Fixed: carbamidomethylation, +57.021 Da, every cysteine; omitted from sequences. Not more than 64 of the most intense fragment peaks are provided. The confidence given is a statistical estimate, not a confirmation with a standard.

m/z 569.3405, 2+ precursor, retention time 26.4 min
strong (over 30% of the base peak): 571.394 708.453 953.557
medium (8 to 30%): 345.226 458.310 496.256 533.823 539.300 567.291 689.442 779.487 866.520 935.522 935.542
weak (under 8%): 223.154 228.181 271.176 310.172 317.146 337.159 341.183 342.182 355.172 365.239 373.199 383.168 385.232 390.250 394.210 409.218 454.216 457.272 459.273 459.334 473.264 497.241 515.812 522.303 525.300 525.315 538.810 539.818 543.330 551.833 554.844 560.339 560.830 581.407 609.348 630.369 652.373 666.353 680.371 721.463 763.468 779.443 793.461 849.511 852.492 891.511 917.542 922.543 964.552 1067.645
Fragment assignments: {"271.18": "y(2)-NH3", "341.18": "b(4)-H2O", "345.23": "y(3)", "383.17": "SSAH internal", "390.25": "y(7)(2+)", "409.22": "SAHI internal", "458.31": "y(4)", "525.32": "y(10)-NH3(2+)", "533.82": "y(10)(2+)", "560.34": "precursor-H2O(2+)", "560.83": "precursor-NH3(2+)", "567.29": "b(6)", "571.39": "y(5)", "680.37": "b(7)", "708.45": "y(6)", "779.49": "y(7)", "793.46": "b(8)", "866.52": "y(8)", "935.54": "y(9)-H2O", "953.56": "y(9)"}
Candidate: AISSAHIIGIR
Match probability: 99%
Alternative assignments: nothing close
Formula: C50H88N16O14
Calculated monoisotopic mass: 1136.6666 Da
Error: -0.1 ppm
Share of listed intensity explained: 74%
Protein: D-3-phosphoglycerate dehydrogenase (serA-2, Q577L4)
Residues: 51-61
Precursor neutral mass: 1136.666 Da

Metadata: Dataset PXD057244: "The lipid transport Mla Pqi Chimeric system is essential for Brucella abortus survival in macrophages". The sample is from Brucella abortus. Digestion: trypsin. The data come from timsTOF Pro.